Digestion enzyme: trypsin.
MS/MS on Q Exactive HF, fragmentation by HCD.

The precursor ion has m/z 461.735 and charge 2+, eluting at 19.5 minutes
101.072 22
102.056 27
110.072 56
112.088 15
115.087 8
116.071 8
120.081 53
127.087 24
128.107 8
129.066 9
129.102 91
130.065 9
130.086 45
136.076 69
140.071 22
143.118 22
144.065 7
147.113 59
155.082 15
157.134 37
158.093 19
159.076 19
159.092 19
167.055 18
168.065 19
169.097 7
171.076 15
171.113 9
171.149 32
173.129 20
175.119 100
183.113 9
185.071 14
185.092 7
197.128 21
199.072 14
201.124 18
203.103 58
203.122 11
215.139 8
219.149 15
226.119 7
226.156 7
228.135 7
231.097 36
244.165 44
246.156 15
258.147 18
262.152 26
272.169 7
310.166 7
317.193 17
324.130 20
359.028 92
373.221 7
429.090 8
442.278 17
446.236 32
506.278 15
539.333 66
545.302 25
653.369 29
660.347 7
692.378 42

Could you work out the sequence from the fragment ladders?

The precursor, m/z 461.735 with charge state 2+, has neutral mass 921.455 Da.

y series, reading in from the C-terminus, initial value water plus a proton (19.018):
y1 175.119: +156.101 = R
y2 246.156: +71.037 = A
y3 317.193: +71.037 = A
y4 446.236: +129.043 = E
y5 545.302: +99.066 = V
y6 692.378: +147.076 = F
Subtract the last y ion from the whole peptide (MH+): 230.08 = perhaps E + T (order unknown)

These singly charged ions give only part of the sequence: [230.08 Da]FVEAAR.

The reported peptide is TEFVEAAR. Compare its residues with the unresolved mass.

230.08 Da is TE, whose residues add up to 230.090.
Total: 921.456 Da calculated, 921.455 Da from the precursor.

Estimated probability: 0.99
Labelled peaks: {"imm. E": 102.056, "imm. R-NH3": 112.088, "imm. F": 120.081, "y1-NH3": 158.093, "y1": 175.119, "a2": 203.103, "b2": 231.097, "y2": 246.156, "y3": 317.193, "y4": 446.236, "y5": 545.302, "y6": 692.378}